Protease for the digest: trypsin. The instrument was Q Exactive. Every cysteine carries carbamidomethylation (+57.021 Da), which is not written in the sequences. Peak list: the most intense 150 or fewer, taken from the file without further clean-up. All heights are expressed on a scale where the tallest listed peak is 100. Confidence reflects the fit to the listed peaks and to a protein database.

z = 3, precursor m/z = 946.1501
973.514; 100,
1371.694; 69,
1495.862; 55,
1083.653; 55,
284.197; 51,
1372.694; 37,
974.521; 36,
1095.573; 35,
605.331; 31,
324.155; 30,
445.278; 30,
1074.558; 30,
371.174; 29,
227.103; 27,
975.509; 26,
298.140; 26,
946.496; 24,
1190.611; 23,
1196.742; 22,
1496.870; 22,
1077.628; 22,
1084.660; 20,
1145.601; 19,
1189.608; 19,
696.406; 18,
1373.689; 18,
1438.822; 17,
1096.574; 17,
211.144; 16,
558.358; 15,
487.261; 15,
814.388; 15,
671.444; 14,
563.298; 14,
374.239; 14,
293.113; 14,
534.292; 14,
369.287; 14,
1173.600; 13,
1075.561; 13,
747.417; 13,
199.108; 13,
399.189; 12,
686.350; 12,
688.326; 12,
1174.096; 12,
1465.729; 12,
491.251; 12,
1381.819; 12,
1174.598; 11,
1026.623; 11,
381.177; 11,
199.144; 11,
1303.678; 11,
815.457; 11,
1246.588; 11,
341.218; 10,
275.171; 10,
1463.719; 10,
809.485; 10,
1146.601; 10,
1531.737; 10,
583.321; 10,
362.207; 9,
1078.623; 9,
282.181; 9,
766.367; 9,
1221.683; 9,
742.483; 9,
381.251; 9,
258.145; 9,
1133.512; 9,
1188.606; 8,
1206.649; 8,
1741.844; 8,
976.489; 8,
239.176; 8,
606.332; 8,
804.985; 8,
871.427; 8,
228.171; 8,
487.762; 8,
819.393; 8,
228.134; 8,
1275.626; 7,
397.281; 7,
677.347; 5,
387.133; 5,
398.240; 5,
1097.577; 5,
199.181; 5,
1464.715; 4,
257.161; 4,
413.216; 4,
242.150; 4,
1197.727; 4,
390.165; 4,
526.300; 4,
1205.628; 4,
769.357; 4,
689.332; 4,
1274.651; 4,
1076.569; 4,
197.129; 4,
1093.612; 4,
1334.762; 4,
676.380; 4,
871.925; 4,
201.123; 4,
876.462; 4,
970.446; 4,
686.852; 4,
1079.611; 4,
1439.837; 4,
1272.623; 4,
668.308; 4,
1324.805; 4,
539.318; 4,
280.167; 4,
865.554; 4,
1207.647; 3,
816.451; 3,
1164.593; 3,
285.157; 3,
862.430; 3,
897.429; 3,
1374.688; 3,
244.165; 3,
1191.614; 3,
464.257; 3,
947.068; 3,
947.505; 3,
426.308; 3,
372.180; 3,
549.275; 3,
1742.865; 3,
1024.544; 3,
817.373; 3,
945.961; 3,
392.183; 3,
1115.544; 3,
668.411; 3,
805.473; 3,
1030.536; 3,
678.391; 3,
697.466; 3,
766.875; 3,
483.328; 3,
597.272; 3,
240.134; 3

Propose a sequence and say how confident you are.
VVYEPPEPLAPLCPEATPEAISAVMR (secure)

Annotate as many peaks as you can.
973.51 = y9+ | 1371.69 = y13+ | 1372.69 = y13+ isotope | 974.52 = y9+ isotope | 1095.57 = b10+ | 605.33 = PPEPLA internal | 324.16 = EPP internal | 1074.56 = y10+ | 371.17 = PLC internal | 298.14 = PEA internal | 1145.60 = y11+ | 1373.69 = y13+ 2nd isotope | 1096.57 = b10+ isotope | 487.26 = y9++ | 814.39 = b7+ | 563.30 = y5+ | 534.29 = PPEPL internal | 1173.60 = y22++ | 1075.56 = y10+ isotope | 747.42 = y7+ | 399.19 = PEAT internal | 686.35 = y13++ | 1174.10 = y22++ isotope | 1465.73 = b13+ | 491.25 = b4+ | 1174.60 = y22++ 2nd isotope | 199.14 = b2+ | 1146.60 = y11+ isotope | 1531.74 = y14+ | 362.21 = b3+ | 282.18 = PLA internal | 766.37 = y14++ | 258.15 = SAV internal | 1741.84 = y16+ | 606.33 = PPEPLA internal isotope | 871.43 = y16++ | 487.76 = y9++ isotope | 677.35 = y13-H2O++ | 387.13 = CPE internal | 1097.58 = b10+ 2nd isotope | 390.17 = YEP internal | 1274.65 = y12+ | 1076.57 = y10+ 2nd isotope | 676.38 = y6+ | 871.93 = y16++ isotope | 876.46 = y8+ | 686.85 = y13++ isotope | 668.31 = PLCPEA internal | 1164.59 = y22-H2O++ | 862.43 = y16-H2O++ | 1374.69 = y13+ 3rd isotope | 372.18 = PLC internal isotope | 1024.54 = b9+ | 392.18 = VYE internal | 766.88 = y14++ isotope | 597.27 = PLCPE internal | 240.13 = SAV-H2O internal
Likely interfering peptide: IGLIGGGQIGGNLALLAVQK, charge 2, m/z 946.57; its peaks: 275.17 = y2+ | 284.20 = b3+ | 374.24 = y3+ | 397.28 = b4+ | 445.28 = y4+ | 558.36 = y5+ | 671.44 = y6+ | 696.41 = b8+ | 742.48 = y7+ | 809.49 = b9+ | 1083.65 = y11+ | 1196.74 = y12+ | 1381.82 = y14+ | 1495.86 = y16+